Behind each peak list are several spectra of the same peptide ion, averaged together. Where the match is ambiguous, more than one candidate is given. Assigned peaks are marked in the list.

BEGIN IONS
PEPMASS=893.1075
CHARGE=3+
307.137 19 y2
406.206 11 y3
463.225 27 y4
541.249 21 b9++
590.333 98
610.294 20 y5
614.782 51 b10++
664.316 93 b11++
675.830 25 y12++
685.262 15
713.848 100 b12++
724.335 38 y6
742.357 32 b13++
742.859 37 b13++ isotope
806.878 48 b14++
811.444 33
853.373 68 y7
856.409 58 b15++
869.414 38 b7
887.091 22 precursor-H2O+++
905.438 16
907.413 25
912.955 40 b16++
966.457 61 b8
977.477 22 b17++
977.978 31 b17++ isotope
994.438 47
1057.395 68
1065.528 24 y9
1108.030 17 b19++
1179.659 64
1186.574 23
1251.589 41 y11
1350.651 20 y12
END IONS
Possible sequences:
1. HERPSYVPDFVVGEVLENFGVC[Carbamidomethyl]K, probability 99%
Molecular formula: C121H181N31O36S
Calculated monoisotopic mass: 2676.3006 Da
Backbone bonds with an ion: 15 of 22

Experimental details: Biological source: Zea mays. The experiment used CID for fragmentation.